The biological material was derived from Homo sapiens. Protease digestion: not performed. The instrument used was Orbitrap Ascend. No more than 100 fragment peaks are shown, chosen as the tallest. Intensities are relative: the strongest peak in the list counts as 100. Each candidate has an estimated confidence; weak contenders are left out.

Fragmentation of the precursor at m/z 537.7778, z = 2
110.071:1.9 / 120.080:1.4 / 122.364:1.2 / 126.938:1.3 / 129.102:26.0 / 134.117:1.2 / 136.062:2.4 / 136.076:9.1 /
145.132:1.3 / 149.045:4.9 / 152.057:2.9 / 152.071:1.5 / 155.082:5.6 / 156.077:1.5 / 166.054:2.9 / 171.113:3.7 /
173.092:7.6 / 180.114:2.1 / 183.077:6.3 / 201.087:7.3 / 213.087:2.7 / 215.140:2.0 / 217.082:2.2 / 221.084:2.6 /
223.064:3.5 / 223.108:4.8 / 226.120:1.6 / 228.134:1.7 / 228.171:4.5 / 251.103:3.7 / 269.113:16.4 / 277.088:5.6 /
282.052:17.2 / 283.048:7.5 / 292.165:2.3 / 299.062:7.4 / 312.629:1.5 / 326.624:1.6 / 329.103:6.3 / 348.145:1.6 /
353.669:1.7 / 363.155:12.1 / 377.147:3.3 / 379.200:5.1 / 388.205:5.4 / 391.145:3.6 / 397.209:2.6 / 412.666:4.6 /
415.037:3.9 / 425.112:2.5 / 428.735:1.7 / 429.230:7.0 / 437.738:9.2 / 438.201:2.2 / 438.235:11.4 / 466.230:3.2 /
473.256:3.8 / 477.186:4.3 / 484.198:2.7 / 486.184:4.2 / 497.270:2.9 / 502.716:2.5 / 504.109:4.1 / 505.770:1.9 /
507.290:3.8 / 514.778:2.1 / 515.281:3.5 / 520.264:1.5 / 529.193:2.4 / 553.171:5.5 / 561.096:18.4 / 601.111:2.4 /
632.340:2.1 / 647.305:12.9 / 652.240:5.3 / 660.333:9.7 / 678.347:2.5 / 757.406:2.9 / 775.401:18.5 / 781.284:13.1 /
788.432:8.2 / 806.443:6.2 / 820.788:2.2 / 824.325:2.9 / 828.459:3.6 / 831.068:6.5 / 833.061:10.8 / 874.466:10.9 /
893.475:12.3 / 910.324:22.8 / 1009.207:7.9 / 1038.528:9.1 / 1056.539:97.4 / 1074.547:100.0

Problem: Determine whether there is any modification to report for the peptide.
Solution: Modifications to report: none.

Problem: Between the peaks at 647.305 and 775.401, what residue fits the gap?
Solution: The residue matching the gap of 128.096 is lysine (K), residue mass 128.095.

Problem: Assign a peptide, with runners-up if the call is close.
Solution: EAVKSYKSY (0.99)

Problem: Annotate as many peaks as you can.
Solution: 1074.547 [precursor], 775.401 [y6], 269.113 [y2], 647.305 [y5], 893.475 [b8], 438.235 [b8-H2O 2+], 874.466 [y7], 660.333 [b6-H2O], 437.738 [y7 2+], 136.076 [imm. Y], 788.432 [b7-H2O], 173.092 [a2], 201.087 [b2], 183.077 [b2-H2O], 806.443 [b7], 388.205 [y6 2+], 379.200 [y3-H2O], 473.256 [y8 2+], 507.290 [internal-KSYK], 251.103 [y2-H2O], 515.281 [b5], 466.230 [internal-SYKS], 497.270 [b5-H2O], 397.209 [y3], 678.347 [b6], 428.735 [y7-H2O 2+]

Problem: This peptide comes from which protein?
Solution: 6-phosphofructo-2-kinase/fructose-2,6-bisphosphatase 2 (PFKFB2, O60825), residues 80 to 88.

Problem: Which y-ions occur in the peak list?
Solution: y2, y3, y5, y6, y7 and y8.

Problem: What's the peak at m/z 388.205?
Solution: Ion: y6 2+. m/z: 388.205. Corresponds to the last 6 residues (KSYKSY), charge 2+.